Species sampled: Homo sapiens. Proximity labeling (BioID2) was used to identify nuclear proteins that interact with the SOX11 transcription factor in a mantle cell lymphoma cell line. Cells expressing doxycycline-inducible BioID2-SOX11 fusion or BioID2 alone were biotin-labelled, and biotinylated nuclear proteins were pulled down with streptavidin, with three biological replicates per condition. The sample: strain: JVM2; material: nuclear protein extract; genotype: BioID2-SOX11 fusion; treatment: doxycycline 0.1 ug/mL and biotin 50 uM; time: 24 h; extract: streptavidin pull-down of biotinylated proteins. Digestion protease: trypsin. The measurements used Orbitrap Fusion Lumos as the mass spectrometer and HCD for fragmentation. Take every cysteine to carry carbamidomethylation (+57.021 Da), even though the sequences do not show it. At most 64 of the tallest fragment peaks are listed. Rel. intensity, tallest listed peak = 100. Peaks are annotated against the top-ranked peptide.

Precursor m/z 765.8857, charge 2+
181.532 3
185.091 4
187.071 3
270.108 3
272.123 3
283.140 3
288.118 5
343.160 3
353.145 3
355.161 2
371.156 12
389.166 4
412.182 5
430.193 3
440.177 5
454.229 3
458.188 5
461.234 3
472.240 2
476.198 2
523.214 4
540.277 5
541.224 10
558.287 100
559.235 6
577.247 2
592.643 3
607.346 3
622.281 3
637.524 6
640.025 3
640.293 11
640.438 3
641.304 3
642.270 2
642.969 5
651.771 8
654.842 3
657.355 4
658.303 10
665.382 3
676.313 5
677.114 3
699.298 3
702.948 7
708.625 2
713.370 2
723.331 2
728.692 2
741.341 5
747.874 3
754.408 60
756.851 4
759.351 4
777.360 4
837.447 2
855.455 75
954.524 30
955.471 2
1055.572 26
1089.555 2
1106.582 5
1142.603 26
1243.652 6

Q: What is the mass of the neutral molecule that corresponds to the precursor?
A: 1529.757 Da, found by subtracting 1.00728 from the m/z and multiplying the difference by 2.

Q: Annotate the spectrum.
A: 187.07: b2, 270.11: b3-H2O, 283.14: int(PGQ), 288.12: b3, 371.16: b4-H2O, 389.17: b4, 412.18: int(PGQE), 458.19: b5-H2O, 461.23: y4, 476.20: b5, 540.28: y5-H2O, 558.29: y5, 559.24: b6-H2O, 577.25: b6, 657.36: y6, 658.30: b7-H2O, 676.31: b7, 754.41: y7, 759.35: b8-H2O, 777.36: b8, 837.45: y8-H2O, 855.46: y8, 954.52: y9, 955.47: b10-H2O, 1055.57: y10, 1142.60: y11, 1243.65: y12

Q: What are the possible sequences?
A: {"ADTTSTVTPVPGQEK": "almost certain"}

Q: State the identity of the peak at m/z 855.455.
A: m/z 855.455 is y8: the last 8 residues (TPVPGQEK), charge 1+.

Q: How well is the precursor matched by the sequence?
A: Referenced to the computed m/z of 765.8859, the error is -0.3 ppm.

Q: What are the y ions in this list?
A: y4, y5, y6, y7, y8, y9, y10, y11 and y12.

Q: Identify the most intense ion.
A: The ion y5 gives the peak at m/z 558.287; it corresponds to the last 5 residues (PGQEK), charge 1+.